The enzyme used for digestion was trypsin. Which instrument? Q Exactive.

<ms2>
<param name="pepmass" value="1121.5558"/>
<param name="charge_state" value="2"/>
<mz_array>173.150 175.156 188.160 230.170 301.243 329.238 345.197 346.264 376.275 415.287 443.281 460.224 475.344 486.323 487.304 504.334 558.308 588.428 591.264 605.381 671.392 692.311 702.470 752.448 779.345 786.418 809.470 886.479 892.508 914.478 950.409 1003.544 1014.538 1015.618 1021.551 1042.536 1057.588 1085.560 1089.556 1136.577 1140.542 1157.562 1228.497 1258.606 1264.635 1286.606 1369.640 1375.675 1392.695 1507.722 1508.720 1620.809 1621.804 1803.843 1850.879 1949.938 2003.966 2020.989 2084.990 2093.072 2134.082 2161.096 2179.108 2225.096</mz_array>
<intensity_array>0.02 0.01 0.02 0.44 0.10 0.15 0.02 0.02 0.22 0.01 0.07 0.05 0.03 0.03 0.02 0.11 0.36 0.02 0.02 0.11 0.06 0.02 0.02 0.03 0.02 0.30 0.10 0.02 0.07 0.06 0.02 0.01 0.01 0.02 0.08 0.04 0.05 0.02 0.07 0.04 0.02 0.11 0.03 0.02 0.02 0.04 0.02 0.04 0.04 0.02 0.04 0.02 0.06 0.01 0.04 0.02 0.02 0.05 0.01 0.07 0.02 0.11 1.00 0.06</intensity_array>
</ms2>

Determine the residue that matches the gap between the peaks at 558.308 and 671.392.
Here the gap is 113.084, a match for leucine or isoleucine (L/I) with its residue mass of 113.084.

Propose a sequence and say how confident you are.
[TMT6plex]-VNDLDQQDEM[Oxidation]GFTQK[TMT6plex] (high, 99%)

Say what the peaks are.
230.170: whole tag; 301.243: a1+; 329.238: b1+; 376.275: y1+; 415.287: a2+; 443.281: b2+; 486.323: y2-H2O+; 487.304: y2-NH3+; 504.334: y2+; 558.308: b3+; 605.381: y3+; 671.392: b4+; 752.448: y4+; 786.418: b5+; 809.470: y5+; 886.479: a6+; 892.508: y6-CH4SO+; 914.478: b6+; 1014.538: a7+; 1021.551: y7-CH4SO+; 1042.536: b7+; 1089.556: precursor-CH4SO++; 1136.577: y8-CH4SO+; 1140.542: b8-NH3+; 1157.562: b8+; 1258.606: a9+; 1264.635: y9-CH4SO+; 1286.606: b9+; 1369.640: b10-CH4SO+; 1392.695: y10-CH4SO+; 1507.722: y11-CH4SO+; 1620.809: y12-CH4SO+

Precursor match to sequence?
Against the calculated m/z of 1121.5567, the error is -0.8 ppm.

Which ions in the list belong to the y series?
y1, y2, y3, y4 and y5.

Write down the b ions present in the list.
b1, b2, b3, b4, b5, b6, b7, b8 and b9.